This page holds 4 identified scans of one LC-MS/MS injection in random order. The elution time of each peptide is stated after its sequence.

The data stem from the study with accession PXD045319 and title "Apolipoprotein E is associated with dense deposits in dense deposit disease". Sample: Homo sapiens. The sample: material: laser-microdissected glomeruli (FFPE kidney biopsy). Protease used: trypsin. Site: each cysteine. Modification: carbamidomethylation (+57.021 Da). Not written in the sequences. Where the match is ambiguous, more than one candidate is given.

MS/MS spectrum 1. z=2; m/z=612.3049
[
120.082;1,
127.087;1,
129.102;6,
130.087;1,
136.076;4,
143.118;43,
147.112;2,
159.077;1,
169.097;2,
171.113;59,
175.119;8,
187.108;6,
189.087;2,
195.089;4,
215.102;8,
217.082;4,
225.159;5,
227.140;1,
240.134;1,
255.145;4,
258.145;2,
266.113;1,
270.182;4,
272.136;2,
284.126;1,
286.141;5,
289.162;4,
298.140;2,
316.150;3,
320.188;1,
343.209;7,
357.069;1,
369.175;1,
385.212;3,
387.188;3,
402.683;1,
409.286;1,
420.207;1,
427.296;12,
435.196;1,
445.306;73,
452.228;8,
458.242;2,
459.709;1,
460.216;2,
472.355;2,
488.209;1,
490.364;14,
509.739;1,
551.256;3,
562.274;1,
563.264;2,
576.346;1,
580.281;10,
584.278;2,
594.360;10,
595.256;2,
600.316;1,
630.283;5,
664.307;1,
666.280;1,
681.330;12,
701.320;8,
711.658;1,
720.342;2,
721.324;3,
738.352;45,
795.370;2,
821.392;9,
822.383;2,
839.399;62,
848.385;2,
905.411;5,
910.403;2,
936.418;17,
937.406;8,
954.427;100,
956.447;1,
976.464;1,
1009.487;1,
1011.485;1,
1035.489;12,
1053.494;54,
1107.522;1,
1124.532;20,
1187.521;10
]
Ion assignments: 954.427 (y8) | 839.399 (y7) | 171.113 (b2) | 1053.494 (y9) | 738.352 (y6) | 143.118 (a2) | 1124.532 (y10) | 936.418 (y8-H2O) | 681.330 (y5) | 1035.489 (y9-H2O) | 580.281 (y4) | 821.392 (y7-H2O) | 937.406 (y8-NH3) | 175.119 (y1) | 215.102 (internal-VD) | 452.228 (y3) | 187.108 (internal-VD-CO) | 286.141 (internal-AVD) | 289.162 (y2) | 136.076 (Y immonium) | 217.082 (internal-DT) | 270.182 (b3) | 385.212 (b4) | 387.188 (internal-AVDT) | 316.150 (internal-VDT) | 721.324 (y6-NH3) | 298.140 (internal-VDT-H2O) | 822.383 (y7-NH3) | 720.342 (y6-H2O) | 189.087 (internal-DT-CO) | 272.136 (y2-NH3) | 563.264 (y4-NH3) | 664.307 (y5-NH3) | 420.207 (y7 2+) | 159.077 (internal-TG) | 435.196 (y3-NH3) | 562.274 (y4-H2O)
Top candidate: VAVDTGTQYNR, very strong
RT (min): 14.6

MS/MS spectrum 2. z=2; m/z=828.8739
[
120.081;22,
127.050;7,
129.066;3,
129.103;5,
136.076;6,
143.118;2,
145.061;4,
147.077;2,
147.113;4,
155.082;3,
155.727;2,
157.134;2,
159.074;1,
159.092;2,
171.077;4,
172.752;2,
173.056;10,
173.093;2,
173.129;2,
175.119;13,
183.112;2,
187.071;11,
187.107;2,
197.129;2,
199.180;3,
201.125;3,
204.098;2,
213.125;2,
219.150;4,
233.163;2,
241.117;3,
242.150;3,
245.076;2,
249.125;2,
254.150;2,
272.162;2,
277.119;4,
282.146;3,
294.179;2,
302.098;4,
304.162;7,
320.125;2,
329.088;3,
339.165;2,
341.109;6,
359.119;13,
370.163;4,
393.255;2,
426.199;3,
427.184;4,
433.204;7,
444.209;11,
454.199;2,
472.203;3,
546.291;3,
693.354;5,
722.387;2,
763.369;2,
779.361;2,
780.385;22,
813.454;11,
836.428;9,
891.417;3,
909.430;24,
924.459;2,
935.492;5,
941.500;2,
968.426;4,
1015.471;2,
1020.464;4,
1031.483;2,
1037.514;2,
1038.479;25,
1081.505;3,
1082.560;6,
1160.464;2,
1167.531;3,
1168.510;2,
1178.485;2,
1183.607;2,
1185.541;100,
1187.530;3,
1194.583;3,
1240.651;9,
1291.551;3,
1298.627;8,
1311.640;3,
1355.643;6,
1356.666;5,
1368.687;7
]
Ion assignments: 1185.541 (y9) | 1038.479 (y8) | 909.430 (y7) | 780.385 (y6) | 120.081 (F immonium) | 175.119 (y1) | 359.119 (b4) | 187.071 (internal-EG) | 444.209 (a5) | 173.056 (b2) | 1298.627 (y10) | 304.162 (y2) | 433.204 (y3) | 341.109 (b4-H2O) | 1355.643 (y11) | 693.354 (y5) | 302.098 (b3) | 1020.464 (y8-H2O) | 145.061 (a2) | 277.119 (internal-FE) | 546.291 (y4) | 472.203 (b5) | 1167.531 (y9-H2O) | 891.417 (y7-H2O) | 1168.510 (y9-NH3) | 249.125 (internal-FE-CO) | 763.369 (y6-NH3) | 245.076 (internal-DE)
Top candidate: GDEGIFEESFIEER, very strong
Looks chimeric with: SSRPSMDSEGGSLLLDEDSEVFK (3+, m/z 829.05): 147.113 (y1) | 294.179 (y2) | 968.426 (y8) | 1081.505 (y9) | 1194.583 (y10) | 1291.551 (b13)
RT (min): 53.8

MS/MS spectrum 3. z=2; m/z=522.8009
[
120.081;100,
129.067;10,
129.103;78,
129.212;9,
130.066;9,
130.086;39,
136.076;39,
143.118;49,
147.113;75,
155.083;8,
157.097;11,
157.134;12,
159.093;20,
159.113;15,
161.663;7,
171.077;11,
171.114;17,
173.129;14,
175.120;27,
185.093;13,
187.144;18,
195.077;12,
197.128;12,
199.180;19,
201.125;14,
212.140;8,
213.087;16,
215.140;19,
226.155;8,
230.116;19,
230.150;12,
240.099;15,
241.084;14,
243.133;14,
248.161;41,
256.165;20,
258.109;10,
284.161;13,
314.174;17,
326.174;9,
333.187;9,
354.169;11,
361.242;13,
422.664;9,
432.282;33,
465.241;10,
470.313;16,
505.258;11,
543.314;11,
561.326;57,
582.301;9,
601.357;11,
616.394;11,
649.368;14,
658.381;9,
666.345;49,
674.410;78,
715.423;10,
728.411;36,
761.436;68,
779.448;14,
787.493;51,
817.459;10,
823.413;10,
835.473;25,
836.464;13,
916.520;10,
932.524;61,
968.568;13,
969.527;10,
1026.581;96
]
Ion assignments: 674.410 (y6) | 129.103 (y1-H2O) | 147.113 (y1) | 561.326 (y5) | 787.493 (y7) | 666.345 (b6-H2O) | 248.161 (y2) | 130.086 (y1-NH3) | 432.282 (y4) | 230.116 (a2) | 314.174 (internal-LEA) | 240.099 (b2-H2O) | 241.084 (b2-NH3) | 361.242 (y3) | 230.150 (y2-H2O) | 354.169 (b3-NH3) | 543.314 (y5-H2O) | 258.109 (b2)
Top candidate: QELLEALTK, very strong
RT (min): 44.9

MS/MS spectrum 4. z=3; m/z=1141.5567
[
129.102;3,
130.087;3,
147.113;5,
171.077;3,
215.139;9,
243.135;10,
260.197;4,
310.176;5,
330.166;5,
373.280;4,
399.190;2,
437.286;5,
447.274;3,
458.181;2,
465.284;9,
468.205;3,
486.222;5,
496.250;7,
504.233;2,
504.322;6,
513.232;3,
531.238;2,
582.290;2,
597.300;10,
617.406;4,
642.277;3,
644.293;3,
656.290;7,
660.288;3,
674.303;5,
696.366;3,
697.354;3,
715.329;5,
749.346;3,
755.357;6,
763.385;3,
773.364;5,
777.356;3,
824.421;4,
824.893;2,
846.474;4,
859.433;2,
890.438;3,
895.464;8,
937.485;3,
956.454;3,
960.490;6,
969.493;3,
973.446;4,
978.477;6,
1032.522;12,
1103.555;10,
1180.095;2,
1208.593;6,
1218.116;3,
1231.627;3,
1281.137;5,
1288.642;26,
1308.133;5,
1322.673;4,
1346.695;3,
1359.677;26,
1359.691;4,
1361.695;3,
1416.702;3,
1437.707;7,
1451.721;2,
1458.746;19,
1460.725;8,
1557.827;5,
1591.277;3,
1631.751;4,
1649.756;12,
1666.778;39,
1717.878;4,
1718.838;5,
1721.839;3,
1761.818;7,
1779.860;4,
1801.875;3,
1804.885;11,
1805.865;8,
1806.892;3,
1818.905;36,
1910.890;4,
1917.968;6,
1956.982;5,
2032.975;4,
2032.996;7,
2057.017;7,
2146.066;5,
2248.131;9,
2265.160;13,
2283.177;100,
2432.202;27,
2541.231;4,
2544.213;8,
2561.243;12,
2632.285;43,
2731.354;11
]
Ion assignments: 2632.285 (y24) | 2432.202 (y22) | 1288.642 (y11) | 1359.677 (y12) | 1458.746 (y13) | 2561.243 (y23) | 1032.522 (y8) | 2731.354 (y25) | 1804.885 (y16) | 597.300 (y4) | 1103.555 (y9) | 243.135 (b2) | 215.139 (a2) | 895.464 (y7) | 2544.213 (y23-NH3) | 496.250 (y3) | 2032.996 (y18) | 1917.968 (y17) | 310.176 (y2) | 147.113 (y1) | 674.303 (b7-H2O) | 330.166 (b3) | 1281.137 (y23 2+) | 486.222 (b5-H2O) | 1557.827 (y14) | 1308.133 (y24-NH3 2+) | 2146.066 (y19) | 773.364 (b8-H2O) | 1717.878 (y15) | 973.446 (b10-H2O) | 824.421 (y6) | 696.366 (y5) | 129.102 (y1-H2O) | 130.087 (y1-NH3) | 1231.627 (y10) | 1416.702 (y26 2+) | 1451.721 (y27-NH3 2+) | 859.433 (y15 2+) | 399.190 (b4-H2O) | 504.233 (b5)
Top candidate: IESSSSTVAEGQTLDLSCVVAGQAHAQVTWYK, very strong
Looks chimeric with: IITHPNFNGNTLDNDIMLIK (2+, m/z 1142.09): 260.197 (y2) | 373.280 (y3) | 465.284 (b4) | 504.322 (y4) | 617.406 (y5) | 846.474 (y7) | 937.485 (b8) | 1346.695 (y12) | 1437.707 (b13) | 1666.778 (b15) | 1779.860 (b16) | 1818.905 (y16) | 2057.017 (y18)
RT (min): 58.9